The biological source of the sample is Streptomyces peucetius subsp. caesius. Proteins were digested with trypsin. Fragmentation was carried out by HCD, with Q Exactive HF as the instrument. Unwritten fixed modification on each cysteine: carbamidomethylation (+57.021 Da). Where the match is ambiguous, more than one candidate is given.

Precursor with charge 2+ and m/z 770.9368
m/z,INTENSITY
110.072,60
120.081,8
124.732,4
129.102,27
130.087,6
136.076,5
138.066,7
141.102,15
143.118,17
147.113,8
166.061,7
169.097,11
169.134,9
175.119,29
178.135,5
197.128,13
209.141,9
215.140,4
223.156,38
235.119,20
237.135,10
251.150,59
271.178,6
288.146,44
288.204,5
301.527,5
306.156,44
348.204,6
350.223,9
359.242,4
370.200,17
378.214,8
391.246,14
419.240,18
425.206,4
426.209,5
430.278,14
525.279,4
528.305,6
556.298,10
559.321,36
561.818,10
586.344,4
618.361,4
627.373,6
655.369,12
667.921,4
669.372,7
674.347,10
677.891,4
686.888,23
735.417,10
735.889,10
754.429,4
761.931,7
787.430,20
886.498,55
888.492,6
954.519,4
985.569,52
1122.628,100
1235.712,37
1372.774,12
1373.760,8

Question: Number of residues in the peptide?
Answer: Its length is 14 residues.

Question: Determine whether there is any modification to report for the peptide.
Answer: The answer is no.

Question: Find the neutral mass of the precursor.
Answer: 1539.859 Da = 2 × (m/z − 1.00728).

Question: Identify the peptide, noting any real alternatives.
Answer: APHLHVVLDEAALR
Est. probability: 99%

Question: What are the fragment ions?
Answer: y10 at 1122.628, imm H at 110.072, internal-HL at 251.150, y8 at 886.498, y9 at 985.569, b3 at 306.156, b3-H2O at 288.146, internal-HL-CO at 223.156, y11 at 1235.712, y5 at 559.321, y1 at 175.119, y12 2+ at 686.888, y7 at 787.430, internal-PH at 235.119, b4 at 419.240, a2 at 141.102, a4 at 391.246, y4 at 430.278, b6 at 655.369, y12 at 1372.774, b2 at 169.097, b5 at 556.298, y6 at 674.347, y10 2+ at 561.818, internal-HV at 237.135, y13 2+ at 735.417, internal-HV-CO at 209.141, precursor-H2O 2+ at 761.931, internal-PHL at 348.204, a6 at 627.373, y2-NH3 at 271.178, a5 at 528.305, y2 at 288.204, y3 at 359.242, y11 2+ at 618.361